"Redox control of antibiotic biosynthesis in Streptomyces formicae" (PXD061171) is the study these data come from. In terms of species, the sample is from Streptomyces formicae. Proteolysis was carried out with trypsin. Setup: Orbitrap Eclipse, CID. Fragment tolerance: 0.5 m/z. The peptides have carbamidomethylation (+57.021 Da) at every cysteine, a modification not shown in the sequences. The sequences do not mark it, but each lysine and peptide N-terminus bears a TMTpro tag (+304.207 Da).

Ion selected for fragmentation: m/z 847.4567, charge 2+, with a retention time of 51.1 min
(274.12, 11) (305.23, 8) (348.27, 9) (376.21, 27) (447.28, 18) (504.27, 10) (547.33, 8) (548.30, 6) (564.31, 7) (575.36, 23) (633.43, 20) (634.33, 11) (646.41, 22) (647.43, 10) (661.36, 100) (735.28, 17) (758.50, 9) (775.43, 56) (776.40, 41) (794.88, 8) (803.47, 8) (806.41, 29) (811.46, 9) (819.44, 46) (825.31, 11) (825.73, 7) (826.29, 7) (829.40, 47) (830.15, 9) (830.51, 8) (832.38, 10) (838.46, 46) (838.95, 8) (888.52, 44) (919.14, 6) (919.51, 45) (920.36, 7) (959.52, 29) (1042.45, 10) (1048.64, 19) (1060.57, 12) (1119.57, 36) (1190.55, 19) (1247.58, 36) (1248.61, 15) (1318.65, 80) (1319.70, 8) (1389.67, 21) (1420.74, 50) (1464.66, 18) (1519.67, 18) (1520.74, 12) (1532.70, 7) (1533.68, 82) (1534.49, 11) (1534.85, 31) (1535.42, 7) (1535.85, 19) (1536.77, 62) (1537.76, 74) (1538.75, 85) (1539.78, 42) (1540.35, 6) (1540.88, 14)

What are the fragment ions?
{"y2": 274.12, "a1": 348.27, "b1": 376.21, "b2": 447.28, "b3": 504.27, "b4": 575.36, "y6": 634.33, "b5": 646.41, "b5 isotope": 647.43, "y7": 735.28, "b6": 775.43, "y8": 806.41, "prec-H2O++": 838.46, "b7": 888.52, "y9": 919.51, "y9 isotope": 920.36, "b8": 959.52, "y10": 1048.64, "b9": 1060.57, "y11": 1119.57, "y12": 1190.55, "y13": 1247.58, "y13 isotope": 1248.61, "y14": 1318.65, "y14 isotope": 1319.70, "b13": 1420.74, "b14": 1519.67, "b14 isotope": 1520.74}

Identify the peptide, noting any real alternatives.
{"AAGAAEIATSSGEVR": 0.99}

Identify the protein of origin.
DUF4097 domain-containing protein (KY5_5708, A0A291QGT9), residues 140 to 154.

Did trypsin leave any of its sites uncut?
None present.

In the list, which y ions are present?
y2, y6, y7, y8, y9, y10, y11, y12, y13 and y14.